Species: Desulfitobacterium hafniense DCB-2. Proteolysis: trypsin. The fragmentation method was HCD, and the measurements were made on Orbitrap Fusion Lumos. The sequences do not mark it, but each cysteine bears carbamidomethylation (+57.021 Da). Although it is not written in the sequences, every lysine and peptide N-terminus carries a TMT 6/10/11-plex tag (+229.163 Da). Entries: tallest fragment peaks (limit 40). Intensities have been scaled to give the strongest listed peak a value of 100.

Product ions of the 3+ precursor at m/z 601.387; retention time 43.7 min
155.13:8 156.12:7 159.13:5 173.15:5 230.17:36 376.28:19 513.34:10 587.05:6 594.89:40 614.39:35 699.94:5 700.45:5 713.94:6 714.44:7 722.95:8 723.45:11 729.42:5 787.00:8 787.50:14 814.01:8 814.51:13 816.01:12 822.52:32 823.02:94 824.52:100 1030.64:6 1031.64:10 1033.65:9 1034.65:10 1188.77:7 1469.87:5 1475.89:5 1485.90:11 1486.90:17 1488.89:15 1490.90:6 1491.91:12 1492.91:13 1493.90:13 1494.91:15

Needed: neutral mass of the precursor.
The neutral mass is 1801.139 Da, from (m/z − 1.00728) × 3.

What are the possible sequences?
KKEDTHK [98%]

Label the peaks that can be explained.
594.89 (b4^2+), 230.17 (tag ion), 614.39 (y3), 376.28 (y1), 513.34 (y2), 1188.77 (b4), 714.44 (b6^2+ iso1), 713.94 (b6^2+), 729.42 (y4)

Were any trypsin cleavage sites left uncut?
Missed after K1 and K2; count 2.

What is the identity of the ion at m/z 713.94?
The peak at m/z 713.94 is the ion b6^2+, which here means the first 6 residues (KKEDTH), charge 2+.

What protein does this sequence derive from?
Small ribosomal subunit protein uS7 (rpsG, B8G1W2), residues 137 to 143.